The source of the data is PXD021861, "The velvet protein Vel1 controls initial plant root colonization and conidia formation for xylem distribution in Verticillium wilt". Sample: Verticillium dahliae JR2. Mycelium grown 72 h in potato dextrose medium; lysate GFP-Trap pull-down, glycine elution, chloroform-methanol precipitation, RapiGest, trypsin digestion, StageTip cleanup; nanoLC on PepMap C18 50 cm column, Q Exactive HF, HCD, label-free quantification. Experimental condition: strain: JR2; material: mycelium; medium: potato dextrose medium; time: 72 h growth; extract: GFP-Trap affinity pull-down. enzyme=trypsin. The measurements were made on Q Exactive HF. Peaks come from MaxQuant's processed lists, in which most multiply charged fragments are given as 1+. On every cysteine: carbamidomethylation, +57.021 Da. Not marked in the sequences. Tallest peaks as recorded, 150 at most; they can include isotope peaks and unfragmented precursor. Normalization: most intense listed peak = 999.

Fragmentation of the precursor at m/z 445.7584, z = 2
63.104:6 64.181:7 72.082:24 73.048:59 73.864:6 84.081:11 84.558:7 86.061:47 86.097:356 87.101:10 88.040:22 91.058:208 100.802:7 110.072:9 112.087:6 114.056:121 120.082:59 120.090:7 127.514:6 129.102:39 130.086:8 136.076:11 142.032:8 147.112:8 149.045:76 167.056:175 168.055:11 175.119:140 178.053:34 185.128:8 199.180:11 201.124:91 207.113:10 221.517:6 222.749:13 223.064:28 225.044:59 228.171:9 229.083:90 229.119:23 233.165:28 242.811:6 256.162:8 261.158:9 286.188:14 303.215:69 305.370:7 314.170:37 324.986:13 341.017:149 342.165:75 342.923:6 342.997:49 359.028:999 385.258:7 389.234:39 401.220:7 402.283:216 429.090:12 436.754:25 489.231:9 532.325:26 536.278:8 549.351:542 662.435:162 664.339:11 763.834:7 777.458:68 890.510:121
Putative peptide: (ac)-ADIFVKR
How sure: favoured
Competing matches: (ac)-ADLFVKR - outside chance
Mass alone cannot separate the I and L versions.
Measured neutral mass: 889.502 Da
Annotated peaks for the first candidate: y1 175.119 | y2 303.215 | y3 402.283 | y4 549.351 | y5 662.435 | y6 777.458 | y6++ 389.234 | b1 114.056 | b2 229.083 | b3 342.165 | b4 489.231 | y2-NH3 286.188 | y3-NH3 385.258 | y4-NH3 532.325 | a1 86.061 | a3 314.170 | precursor-H2O++ 436.754 | precursor 890.510 | int. DI-CO 201.124 | int. VK 228.171 | int. DI 229.119 | int. IF-CO 233.165 | int. IF 261.158 | immonium V 72.082 | immonium K-NH3 84.081 | immonium L/I 86.097 | immonium D 88.040 | immonium R-NH3 112.087 | immonium F 120.082 | immonium L/I M+1 87.101